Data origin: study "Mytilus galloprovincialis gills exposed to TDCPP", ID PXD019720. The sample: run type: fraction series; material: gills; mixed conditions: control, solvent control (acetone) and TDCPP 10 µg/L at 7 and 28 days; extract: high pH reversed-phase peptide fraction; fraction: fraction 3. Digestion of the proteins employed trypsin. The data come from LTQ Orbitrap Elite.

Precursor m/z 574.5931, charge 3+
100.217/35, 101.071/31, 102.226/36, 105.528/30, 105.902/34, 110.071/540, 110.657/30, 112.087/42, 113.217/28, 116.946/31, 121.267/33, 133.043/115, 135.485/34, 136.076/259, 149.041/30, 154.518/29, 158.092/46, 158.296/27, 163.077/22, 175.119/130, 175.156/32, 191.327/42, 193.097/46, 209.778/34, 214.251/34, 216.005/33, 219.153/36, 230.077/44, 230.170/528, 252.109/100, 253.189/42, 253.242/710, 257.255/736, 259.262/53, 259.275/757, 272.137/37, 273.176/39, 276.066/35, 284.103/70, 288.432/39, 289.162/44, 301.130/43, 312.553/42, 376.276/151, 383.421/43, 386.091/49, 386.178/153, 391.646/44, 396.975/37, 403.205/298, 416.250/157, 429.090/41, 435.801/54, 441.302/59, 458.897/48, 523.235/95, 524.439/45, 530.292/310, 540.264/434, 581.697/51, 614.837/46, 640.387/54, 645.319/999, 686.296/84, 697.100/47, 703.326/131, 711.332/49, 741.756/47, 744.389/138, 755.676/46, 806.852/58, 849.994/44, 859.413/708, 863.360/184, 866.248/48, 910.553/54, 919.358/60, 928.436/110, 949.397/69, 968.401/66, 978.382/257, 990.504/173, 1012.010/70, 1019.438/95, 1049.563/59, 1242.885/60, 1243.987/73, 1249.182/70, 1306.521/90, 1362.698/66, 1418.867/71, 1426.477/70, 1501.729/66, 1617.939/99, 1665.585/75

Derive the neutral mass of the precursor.
Using (m/z − 1.00728) × 3, the mass is 1720.757 Da.

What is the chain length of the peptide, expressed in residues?
It has 11 residues.

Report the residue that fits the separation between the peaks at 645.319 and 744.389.
It works out to 99.070, which fits valine (V) (residue mass 99.068).

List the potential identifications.
[TMT6plex]-WNDVDC[Carbamidomethyl]YHNNR - 0.99

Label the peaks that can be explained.
110.071 is imm. H; 112.087 is imm. R-NH3; 133.043 is imm. C(cam); 136.076 is imm. Y; 158.092 is y1-NH3; 175.119 is y1; 230.077 is internal ND; 230.170 is tag ion; 252.109 is internal HN; 272.137 is y2-NH3; 276.066 is internal DC[Carbamidomethyl]; 289.162 is y2; 301.130 is internal YH; 386.178 is y3-NH3; 403.205 is y3; 416.250 is b1; 523.235 is y4-NH3; 530.292 is b2; 540.264 is y4; 645.319 is b3; 686.296 is y5-NH3; 703.326 is y5; 744.389 is b4; 859.413 is b5; 863.360 is y6; 978.382 is y7; 1019.438 is b6; 1306.521 is y10

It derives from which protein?
Mannose receptor, C type (MGAL_10B077508, A0A8B6DT42), residues 264 to 274 (not unique: other genes encoding it, 1).

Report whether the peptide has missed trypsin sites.
None present.